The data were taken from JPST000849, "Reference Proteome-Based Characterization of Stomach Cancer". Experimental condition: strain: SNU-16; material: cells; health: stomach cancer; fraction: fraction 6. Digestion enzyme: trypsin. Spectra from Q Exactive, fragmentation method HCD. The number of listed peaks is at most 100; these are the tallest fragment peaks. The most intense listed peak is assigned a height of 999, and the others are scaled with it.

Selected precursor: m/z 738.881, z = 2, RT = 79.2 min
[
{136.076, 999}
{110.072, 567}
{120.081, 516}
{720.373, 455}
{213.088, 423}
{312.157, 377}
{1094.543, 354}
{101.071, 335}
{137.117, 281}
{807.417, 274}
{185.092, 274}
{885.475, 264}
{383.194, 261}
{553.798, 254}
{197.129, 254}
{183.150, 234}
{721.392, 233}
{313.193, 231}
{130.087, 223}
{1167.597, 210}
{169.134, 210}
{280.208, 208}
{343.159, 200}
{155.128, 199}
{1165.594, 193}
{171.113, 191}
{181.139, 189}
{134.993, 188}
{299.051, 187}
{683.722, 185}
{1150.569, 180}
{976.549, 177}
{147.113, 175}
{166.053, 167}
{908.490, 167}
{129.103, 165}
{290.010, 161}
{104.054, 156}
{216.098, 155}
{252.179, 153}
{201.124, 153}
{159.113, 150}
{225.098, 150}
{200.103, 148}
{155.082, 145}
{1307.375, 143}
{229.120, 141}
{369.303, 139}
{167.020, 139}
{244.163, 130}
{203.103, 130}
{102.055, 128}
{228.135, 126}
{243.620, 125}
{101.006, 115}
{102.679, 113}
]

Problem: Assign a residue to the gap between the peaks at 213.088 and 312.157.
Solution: That is a gap of 99.069, so it matches valine (V) (residue mass 99.068).

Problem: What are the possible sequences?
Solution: DPVASSLSPYFGTK(+8) (99%)

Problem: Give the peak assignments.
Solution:
155.128  y1
313.193  y3
720.373  y6
807.417  y7
1094.543  y10
1165.594  y11
213.088  b2
312.157  b3
383.194  b4
137.117  y1-H2O
185.092  a2
120.081  Imm-F
136.076  Imm-Y

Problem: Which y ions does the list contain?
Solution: y1, y3, y6, y7, y10 and y11.

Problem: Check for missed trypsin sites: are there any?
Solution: No missed sites.

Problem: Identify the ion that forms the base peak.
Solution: m/z 136.076: Imm-Y, the immonium ion of tyrosine.

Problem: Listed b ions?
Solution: b2, b3 and b4.